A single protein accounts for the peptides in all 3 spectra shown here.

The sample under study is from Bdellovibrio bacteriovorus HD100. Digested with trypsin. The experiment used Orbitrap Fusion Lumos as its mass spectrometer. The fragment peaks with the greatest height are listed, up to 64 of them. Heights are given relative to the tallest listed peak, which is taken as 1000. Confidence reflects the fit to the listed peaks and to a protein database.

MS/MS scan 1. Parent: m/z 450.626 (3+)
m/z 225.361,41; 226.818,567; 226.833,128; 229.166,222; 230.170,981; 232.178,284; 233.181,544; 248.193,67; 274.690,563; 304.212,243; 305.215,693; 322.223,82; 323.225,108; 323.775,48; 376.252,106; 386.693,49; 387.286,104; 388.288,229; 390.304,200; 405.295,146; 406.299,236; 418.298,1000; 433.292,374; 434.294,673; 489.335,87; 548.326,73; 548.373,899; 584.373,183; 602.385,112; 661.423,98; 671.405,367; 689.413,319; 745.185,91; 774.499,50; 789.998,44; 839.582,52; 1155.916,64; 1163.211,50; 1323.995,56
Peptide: (tmtpro)-LPSSLPK(tmtpro)
P(correct): 90%
Ions assigned: y2++ (274.690), intact tag (305.215), a1 (390.304), b1 (418.298), y1-NH3 (434.294), y2 (548.373), b3-H2O (584.373), b3 (602.385), a4 (661.423), b4-H2O (671.405), b4 (689.413)

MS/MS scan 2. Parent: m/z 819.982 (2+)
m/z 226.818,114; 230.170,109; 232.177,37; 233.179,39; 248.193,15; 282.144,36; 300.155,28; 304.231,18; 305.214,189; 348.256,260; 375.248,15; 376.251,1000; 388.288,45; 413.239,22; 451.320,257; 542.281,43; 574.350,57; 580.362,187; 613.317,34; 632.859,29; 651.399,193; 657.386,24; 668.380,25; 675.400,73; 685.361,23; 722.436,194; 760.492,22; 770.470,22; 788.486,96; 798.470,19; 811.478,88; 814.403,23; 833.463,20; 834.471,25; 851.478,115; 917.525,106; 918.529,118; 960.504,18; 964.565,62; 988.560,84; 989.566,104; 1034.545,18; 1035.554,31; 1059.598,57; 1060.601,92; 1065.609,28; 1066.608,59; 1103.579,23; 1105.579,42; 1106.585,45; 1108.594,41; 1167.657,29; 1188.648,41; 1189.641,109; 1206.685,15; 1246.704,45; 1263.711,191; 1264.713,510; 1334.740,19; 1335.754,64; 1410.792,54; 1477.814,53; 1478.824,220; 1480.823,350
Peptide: (tmtpro)-APTTLEAAEK(tmtpro)
P(correct): 99%
Ions assigned: internal PTT-H2O (282.144), internal PTT (300.155), intact tag (305.214), a1 (348.256), b1 (376.251), internal PTTL (413.239), y1 (451.320), internal PTTLE (542.281), b3 (574.350), y2 (580.362), internal PTTLEA (613.317), y3 (651.399), b4-H2O (657.386), b4 (675.400), y4 (722.436), a5 (760.492), b5-H2O (770.470), b5 (788.486), y5-H2O (833.463), y5 (851.478), b6 (917.525), b6 M+1 (918.529), y6 (964.565), b7 (988.560), b7 M+1 (989.566), b8 (1059.598), y7 (1065.609), b9 (1188.648), y9 (1263.711)

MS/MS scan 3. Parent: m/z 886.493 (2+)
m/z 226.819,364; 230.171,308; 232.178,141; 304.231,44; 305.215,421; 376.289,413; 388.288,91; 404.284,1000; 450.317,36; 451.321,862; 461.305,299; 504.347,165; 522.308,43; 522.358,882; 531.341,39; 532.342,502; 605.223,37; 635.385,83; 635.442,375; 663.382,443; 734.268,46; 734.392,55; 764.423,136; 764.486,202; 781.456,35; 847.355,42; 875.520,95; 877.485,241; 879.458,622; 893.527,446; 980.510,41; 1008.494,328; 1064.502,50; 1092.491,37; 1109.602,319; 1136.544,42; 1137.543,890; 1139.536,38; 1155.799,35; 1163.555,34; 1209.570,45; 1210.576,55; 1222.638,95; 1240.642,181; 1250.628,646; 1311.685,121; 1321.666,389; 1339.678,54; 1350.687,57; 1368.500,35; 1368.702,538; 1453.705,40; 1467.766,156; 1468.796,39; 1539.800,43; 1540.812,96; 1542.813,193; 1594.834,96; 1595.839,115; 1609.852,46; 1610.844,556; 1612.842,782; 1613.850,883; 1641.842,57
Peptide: (tmtpro)-VGAMTDEEIAK(tmtpro)
P(correct): 99%
Ions assigned: intact tag (305.215), a1 (376.289), b1 (404.284), y1 (451.321), b2 (461.305), a3 (504.347), y2 (522.358), b3 (532.342), a4 (635.385), y3 (635.442), b4 (663.382), b5 (764.423), y4 (764.486), y5-H2O (875.520), p-H2O++ (877.485), b6 (879.458), y5 (893.527), a7 (980.510), b7 (1008.494), y7 (1109.602), b8 (1137.543), y8-H2O (1222.638), y8 (1240.642), b9 (1250.628), y9 (1311.685), b10 (1321.666), y10-H2O (1350.687), y10 (1368.702)

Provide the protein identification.
A rare lipoprotein A (rlpA, Q6MI39).

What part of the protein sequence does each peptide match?
VGAMTDEEIAK (73-83), APTTLEAAEK (164-173), LPSSLPK (182-188).

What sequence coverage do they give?
Covered residues: 28/274 (10%).